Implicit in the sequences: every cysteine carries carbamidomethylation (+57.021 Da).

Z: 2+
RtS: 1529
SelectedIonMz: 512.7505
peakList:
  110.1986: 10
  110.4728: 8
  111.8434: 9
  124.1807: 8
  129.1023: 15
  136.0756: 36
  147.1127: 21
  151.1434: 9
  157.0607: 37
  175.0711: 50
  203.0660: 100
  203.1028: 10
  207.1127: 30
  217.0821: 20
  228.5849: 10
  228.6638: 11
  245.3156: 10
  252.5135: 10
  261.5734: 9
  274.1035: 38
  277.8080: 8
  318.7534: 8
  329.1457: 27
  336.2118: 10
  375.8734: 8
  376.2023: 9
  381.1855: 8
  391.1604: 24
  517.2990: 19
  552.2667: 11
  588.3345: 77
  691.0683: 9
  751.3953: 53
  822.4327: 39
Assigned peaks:
147.1127 → y1 +K
517.2990 → y4 +EQI
588.3345 → y5 +A
751.3953 → y6 +Y
376.2023 → y6(2+)
822.4327 → y7 +A
203.0660 → b2 +SD
274.1035 → b3 +A
129.1023 → y1-18
175.0711 → a2
329.1457 → int AEQ
136.0756 → immonium Y
Interpretation: SDAYAEQIK 99%
Mods: none; Elemental formula: C44H69N11O17; Precursor error: -0.8 ppm; Intensity explained: 64%; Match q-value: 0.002; Order taken from the database: S1-D2, E6-I8

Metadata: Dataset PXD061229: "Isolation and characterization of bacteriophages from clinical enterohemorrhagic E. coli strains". Sample conditions: organism: Escherichia phage; strain: phi346; material: CsCl-purified phage particles; shiga toxin gene: stx2a present. Digest: trypsin. The instrument was Orbitrap Fusion Lumos, and the fragmentation method was HCD.